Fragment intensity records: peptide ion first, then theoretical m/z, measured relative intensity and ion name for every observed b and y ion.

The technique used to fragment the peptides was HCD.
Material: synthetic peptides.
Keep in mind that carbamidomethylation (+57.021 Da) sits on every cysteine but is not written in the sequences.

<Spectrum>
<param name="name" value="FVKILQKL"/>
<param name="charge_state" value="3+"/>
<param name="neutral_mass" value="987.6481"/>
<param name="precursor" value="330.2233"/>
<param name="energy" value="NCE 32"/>
<mz>132.102 247.144 260.197 371.763 375.239 388.255 488.323 501.340 614.424 742.519</mz>
<relInt>24 8 100 15 7 27 18 42 37 13</relInt>
<assignment>"y1" "b2" "y2" "y6++" "b3" "y3" "b4" "y4" "y5" "y6"</assignment>
</Spectrum>

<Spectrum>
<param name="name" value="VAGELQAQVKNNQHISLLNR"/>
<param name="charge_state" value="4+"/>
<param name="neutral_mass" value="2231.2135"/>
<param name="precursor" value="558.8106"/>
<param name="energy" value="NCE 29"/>
<mz>171.113 175.119 228.134 289.162 357.177 402.246 426.756 515.330 545.641 588.327 602.362 604.828 626.022 668.876 669.036 688.043 711.722 715.446 718.410 782.439 797.415 817.958 852.505 881.987 938.529 980.564 1208.649</mz>
<relInt>31 4 4 1 1 2 6 4 5 10 36 6 31 16 7 100 75 17 12 14 1 36 9 14 4 1 2</relInt>
<assignment>"b2" "y1" "b3" "y2" "b4" "y3" "y7++" "y4" "y14+++" "y15+++" "y5" "y10++" "y16+++" "y11++" "y17+++" "y18+++" "y19+++" "y6" "y12++" "y13++" "b8" "y14++" "y7" "y15++" "y16++" "y8" "y10"</assignment>
</Spectrum>

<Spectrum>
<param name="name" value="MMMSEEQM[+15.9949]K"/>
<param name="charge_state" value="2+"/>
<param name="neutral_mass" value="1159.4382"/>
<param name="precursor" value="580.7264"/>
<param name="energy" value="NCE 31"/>
<mz>147.113 263.088 294.148 394.129 422.207 449.686 515.206 551.249 680.292 767.324 898.365 1029.405</mz>
<relInt>23 74 16 8 8 4 3 15 15 71 100 25</relInt>
<assignment>"y1" "b2" "y2" "b3" "y3" "y7++" "y8++" "y4" "y5" "y6" "y7" "y8"</assignment>
</Spectrum>

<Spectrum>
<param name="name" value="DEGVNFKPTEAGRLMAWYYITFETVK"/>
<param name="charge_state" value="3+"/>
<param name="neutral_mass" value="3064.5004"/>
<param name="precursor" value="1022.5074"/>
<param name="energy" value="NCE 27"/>
<mz>147.113 245.077 302.098 347.229 401.167 515.210 662.278 724.388 1000.535 1033.494 1115.025 1138.575 1202.622 1276.156 1333.178 1410.671</mz>
<relInt>12 6 24 12 18 6 12 6 12 18 18 100 24 12 18 6</relInt>
<assignment>"y1" "b2" "b3" "y3" "b4" "b5" "b6" "y6" "y8" "b18++" "b19++" "y19++" "y20++" "y21++" "y22++" "b24++"</assignment>
</Spectrum>

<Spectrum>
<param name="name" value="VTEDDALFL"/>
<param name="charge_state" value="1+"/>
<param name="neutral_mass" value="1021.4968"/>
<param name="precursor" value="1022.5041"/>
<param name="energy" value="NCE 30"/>
<mz>201.123 279.170 330.166 445.193 463.292 560.220 631.257 744.341 891.409</mz>
<relInt>46 38 9 36 3 47 100 42 5</relInt>
<assignment>"b2" "y2" "b3" "b4" "y4" "b5" "b6" "b7" "b8"</assignment>
</Spectrum>

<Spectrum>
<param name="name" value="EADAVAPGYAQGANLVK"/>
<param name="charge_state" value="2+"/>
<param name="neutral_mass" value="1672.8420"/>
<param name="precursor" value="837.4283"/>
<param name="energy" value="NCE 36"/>
<mz>147.113 201.087 246.181 316.114 359.265 387.151 473.308 486.219 544.345 559.304 601.367 729.425 800.462 963.526 1020.547 1117.600 1188.637 1287.706</mz>
<relInt>11 29 9 72 4 67 17 21 9 19 34 15 26 7 19 100 33 5</relInt>
<assignment>"y1" "b2" "y2" "b3" "y3" "b4" "y4" "b5" "y5" "y11++" "y6" "y7" "y8" "y9" "y10" "y11" "y12" "y13"</assignment>
</Spectrum>